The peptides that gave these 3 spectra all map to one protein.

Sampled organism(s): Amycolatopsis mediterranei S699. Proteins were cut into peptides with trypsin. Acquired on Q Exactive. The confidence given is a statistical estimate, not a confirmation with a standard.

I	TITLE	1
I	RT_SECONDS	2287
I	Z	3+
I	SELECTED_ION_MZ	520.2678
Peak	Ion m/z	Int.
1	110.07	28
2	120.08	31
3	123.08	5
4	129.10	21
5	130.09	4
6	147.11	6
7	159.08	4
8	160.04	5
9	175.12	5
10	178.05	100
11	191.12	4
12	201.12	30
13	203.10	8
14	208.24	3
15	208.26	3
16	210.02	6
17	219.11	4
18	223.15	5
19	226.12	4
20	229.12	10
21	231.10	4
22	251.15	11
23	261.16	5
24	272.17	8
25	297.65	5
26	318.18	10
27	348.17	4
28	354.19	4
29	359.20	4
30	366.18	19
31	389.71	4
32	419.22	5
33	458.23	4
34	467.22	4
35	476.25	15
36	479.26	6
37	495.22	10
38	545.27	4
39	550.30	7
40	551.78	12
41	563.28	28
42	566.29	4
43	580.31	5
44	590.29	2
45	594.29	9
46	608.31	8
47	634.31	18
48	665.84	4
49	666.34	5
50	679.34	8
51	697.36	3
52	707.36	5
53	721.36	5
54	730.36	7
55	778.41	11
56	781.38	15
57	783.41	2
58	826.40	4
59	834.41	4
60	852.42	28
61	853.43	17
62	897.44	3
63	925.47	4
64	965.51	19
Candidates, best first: {"VEDLHLAFASGTGNK": 0.99}
Fragment matches: 147.11 y1 | 261.16 y2 | 318.18 y3 | 419.22 y4 | 476.25 y5 | 563.28 y6 | 634.31 y7 | 781.38 y8 | 852.42 y9 | 965.51 y10 | 551.78 y11^2+ | 665.84 y13^2+ | 730.36 y14^2+ | 229.12 b2 | 594.29 b5 | 297.65 b5^2+ | 354.19 b6^2+ | 778.41 b7 | 389.71 b7^2+ | 925.47 b8 | 129.10 y1-18 | 130.09 y1-17 | 458.23 y5-18 | 545.27 y6-18 | 834.41 y9-18 | 721.36 y14-18^2+ | 201.12 a2 | 159.08 internal AS | 191.12 internal AF-28 | 219.11 internal AF | 223.15 internal LH-28 | 251.15 internal LH | 366.18 internal DLH | 479.26 internal DLHL | 495.22 internal EDLH | 110.07 imm. H | 120.08 imm. F | 666.34 y13^2+ iso1

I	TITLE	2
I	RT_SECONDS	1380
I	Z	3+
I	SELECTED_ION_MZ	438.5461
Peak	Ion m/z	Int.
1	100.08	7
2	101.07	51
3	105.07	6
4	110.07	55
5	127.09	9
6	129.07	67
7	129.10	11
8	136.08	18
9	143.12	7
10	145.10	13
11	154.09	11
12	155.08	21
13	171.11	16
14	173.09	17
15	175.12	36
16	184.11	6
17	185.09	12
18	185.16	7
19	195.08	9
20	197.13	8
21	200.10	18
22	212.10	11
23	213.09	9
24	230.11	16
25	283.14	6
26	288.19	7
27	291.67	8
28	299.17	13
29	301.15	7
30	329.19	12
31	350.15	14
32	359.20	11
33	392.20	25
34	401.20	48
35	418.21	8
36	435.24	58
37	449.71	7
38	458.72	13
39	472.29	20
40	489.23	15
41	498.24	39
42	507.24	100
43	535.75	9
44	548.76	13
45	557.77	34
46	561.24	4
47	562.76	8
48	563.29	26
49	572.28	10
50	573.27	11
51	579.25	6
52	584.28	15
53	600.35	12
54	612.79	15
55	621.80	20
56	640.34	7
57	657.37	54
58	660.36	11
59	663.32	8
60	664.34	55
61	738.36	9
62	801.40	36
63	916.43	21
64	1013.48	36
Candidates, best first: {"AGATPDHTQPYR": 0.99}
Fragment matches: 175.12 y1 | 435.24 y3 | 563.29 y4 | 664.34 y5 | 801.40 y6 | 401.20 y6^2+ | 916.43 y7 | 458.72 y7^2+ | 1013.48 y8 | 507.24 y8^2+ | 557.77 y9^2+ | 621.80 y11^2+ | 129.07 b2 | 200.10 b3 | 301.15 b4 | 418.21 y3-17 | 392.20 y6-18^2+ | 449.71 y7-18^2+ | 498.24 y8-18^2+ | 548.76 y9-18^2+ | 584.28 y10-18^2+ | 612.79 y11-18^2+ | 283.14 b4-18 | 101.07 a2 | 145.10 internal AT-28 | 155.08 internal AT-18 | 173.09 internal AT | 185.09 internal PD-28 | 212.10 internal TQ-18 | 213.09 internal PD | 230.11 internal TQ | 350.15 internal PDH | 110.07 imm. H | 136.08 imm. Y

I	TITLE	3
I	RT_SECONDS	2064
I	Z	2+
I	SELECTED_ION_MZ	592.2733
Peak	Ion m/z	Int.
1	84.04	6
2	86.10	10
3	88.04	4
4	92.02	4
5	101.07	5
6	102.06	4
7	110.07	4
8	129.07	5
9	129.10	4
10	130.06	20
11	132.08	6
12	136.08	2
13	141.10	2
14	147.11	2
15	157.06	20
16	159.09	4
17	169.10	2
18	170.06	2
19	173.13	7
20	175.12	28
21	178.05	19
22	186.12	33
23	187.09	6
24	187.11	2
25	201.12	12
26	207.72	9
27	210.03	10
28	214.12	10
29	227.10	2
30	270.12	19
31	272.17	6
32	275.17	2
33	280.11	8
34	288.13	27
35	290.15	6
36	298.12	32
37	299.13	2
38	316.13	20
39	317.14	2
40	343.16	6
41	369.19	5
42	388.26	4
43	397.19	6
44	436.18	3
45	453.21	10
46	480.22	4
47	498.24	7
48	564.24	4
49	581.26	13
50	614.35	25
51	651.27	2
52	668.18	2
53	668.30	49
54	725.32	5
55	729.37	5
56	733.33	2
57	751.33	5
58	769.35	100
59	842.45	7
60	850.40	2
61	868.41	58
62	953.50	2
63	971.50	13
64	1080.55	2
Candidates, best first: {"EWVTSQYDR": 0.99}
Fragment matches: 175.12 y1 | 290.15 y2 | 453.21 y3 | 581.26 y4 | 668.30 y5 | 769.35 y6 | 868.41 y7 | 316.13 b2 | 436.18 y3-17 | 564.24 y4-17 | 651.27 y5-17 | 751.33 y6-18 | 850.40 y7-18 | 298.12 b2-18 | 397.19 b3-18 | 498.24 b4-18 | 102.06 a1 | 288.13 a2 | 173.13 internal VT-28 | 201.12 internal VT | 84.04 imm. E-18 | 88.04 imm. D | 101.07 imm. Q | 136.08 imm. Y | 159.09 imm. W

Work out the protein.
Phosphoribosylformylglycinamidine synthase subunit PurL (purL, A0A9R0UED3).

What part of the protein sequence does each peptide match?
AGATPDHTQPYR (19-30), VEDLHLAFASGTGNK (212-226), EWVTSQYDR (449-457).

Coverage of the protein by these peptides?
Together they cover 36 out of 768 residues (5%).